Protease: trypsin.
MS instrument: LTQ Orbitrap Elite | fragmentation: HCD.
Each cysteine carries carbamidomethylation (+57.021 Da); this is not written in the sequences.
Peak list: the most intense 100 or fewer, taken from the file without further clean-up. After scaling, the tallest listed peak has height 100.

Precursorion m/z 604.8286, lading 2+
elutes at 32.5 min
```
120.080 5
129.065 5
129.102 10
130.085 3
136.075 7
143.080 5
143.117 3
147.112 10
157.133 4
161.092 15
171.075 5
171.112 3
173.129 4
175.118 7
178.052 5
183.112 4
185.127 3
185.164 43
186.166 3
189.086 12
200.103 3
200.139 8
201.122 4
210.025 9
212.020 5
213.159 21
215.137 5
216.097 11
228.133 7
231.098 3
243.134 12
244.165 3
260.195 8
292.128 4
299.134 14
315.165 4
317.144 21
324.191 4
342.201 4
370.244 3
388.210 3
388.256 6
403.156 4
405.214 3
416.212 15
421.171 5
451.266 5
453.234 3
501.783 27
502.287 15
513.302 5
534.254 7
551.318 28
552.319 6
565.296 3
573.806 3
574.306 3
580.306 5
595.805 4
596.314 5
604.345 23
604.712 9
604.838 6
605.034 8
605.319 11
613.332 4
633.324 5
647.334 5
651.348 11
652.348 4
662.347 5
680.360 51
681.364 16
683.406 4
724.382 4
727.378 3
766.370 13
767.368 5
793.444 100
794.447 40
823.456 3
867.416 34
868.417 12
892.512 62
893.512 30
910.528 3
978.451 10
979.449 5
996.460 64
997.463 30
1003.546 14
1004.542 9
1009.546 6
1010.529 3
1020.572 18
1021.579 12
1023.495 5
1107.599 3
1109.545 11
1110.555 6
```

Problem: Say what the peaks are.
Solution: 147.112 [y(1) +K]; 260.195 [y(2) +L]; 388.256 [y(3) +Q]; 551.318 [y(4) +Y]; 680.360 [y(5) +E]; 793.444 [y(6) +I]; 892.512 [y(7) +V]; 1020.572 [y(8) +Q]; 1107.599 [y(9) +S]; 189.086 [b(2) +TS]; 317.144 [b(3) +Q]; 416.212 [b(4) +V]; 129.102 [y(1)-H2O]; 130.085 [y(1)-NH3]; 370.244 [y(3)-H2O]; 662.347 [y(5)-H2O]; 1003.546 [y(8)-NH3]; 501.783 [y(8)-H2O(2+)]; 171.075 [b(2)-H2O]; 299.134 [b(3)-H2O]; 161.092 [a(2)]; 596.314 [prec-NH3(2+)]; 185.164 [internal VI-CO]; 200.139 [internal QV-CO]; 213.159 [internal VI]; 215.137 [internal IE-CO]; 216.097 [internal SQ]; 228.133 [internal QV]; 243.134 [internal IE]; 292.128 [internal YQ]; 315.165 [internal SQV]; 324.191 [internal VIE-H2O]; 342.201 [internal VIE]; 405.214 [internal YQL]; 421.171 [internal EYQ]; 534.254 [internal IEYQ]; 136.075 [imm(Y)]; 186.166 [internal VI-CO M+1]; 502.287 [y(8)-H2O(2+) M+1]; 552.319 [y(4) M+1]; 681.364 [y(5) M+1]; 794.447 [y(6) M+1]; 893.512 [y(7) M+1]; 1004.542 [y(8)-NH3 M+1]; 1021.579 [y(8) M+1]

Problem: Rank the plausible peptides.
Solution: {"TSQVIEYQLK": "99%"}